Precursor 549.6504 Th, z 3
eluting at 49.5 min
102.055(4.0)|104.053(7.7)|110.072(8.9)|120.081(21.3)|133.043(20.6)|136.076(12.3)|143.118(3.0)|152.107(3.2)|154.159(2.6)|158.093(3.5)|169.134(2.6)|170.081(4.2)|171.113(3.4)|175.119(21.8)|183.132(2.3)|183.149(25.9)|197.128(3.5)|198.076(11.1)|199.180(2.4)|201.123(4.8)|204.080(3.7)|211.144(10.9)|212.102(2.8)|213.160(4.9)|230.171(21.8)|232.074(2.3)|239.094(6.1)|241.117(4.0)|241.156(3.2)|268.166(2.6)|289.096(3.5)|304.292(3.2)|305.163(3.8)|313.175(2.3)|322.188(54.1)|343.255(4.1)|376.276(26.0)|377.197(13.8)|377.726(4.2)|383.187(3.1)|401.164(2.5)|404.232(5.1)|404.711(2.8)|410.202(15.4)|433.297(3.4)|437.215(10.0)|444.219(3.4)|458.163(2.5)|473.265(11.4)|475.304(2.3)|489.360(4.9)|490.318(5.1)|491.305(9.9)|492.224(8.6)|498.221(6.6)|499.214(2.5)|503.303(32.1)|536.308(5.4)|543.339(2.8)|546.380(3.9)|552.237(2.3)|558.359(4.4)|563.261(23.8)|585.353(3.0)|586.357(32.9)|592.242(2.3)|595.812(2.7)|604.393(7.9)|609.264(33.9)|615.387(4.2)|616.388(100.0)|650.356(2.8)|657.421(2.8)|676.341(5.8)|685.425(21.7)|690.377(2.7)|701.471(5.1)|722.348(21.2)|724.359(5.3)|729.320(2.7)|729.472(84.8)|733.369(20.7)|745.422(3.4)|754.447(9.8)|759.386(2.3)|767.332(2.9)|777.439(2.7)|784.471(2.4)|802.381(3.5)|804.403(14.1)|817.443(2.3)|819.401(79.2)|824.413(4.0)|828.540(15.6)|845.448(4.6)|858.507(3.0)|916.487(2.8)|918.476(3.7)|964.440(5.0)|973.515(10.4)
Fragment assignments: 175.12 y1 +R, 322.19 y2 +F, 437.22 y3 +D, 552.24 y4 +D, 609.26 y5 +G, 722.35 y6 +L, 819.40 y7 +P, 410.20 y7^2, 918.48 y8 +V, 404.23 b2 +[TMT6plex]-SS, 503.30 b3 +V, 616.39 b4 +L, 729.47 b5 +L, 828.54 b6 +V, 158.09 y1-NH3, 305.16 y2-NH3, 592.24 y5-NH3, 802.38 y7-NH3, 475.30 a3, 143.12 internal LG-CO, 169.13 internal VP-CO, 171.11 internal LG, 183.15 internal PL-CO, 197.13 internal VP, 211.14 internal PL, 213.16 internal VL, 268.17 internal PLG, 498.22 internal PLGDD, 120.08 immonium F, 230.17 intact tag
Possible sequences:
1. [TMT6plex]-SSVLLVPLGDDFR: 99%
Formula: C72[13C]4H124N17[15N]O22
Precursor mass error: +3.1 ppm
Cleavages seen: 11 of 12
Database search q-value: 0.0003
Organism: Rattus norvegicus
Neutral mass: 1645.929 Da

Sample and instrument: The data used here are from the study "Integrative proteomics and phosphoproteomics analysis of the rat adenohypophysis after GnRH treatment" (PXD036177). Sample organism: Rattus norvegicus. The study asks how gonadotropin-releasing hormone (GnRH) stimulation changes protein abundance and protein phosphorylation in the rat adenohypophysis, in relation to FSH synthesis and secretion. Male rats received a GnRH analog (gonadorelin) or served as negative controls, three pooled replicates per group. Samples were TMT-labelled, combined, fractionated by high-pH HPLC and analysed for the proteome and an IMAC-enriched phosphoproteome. Conditions of this sample: material: adenohypophysis; multiplexed conditions: negative control and GnRH (gonadorelin) treated. Enzymatic digestion was performed using trypsin. Instrument: Q Exactive HF (fragmentation by HCD).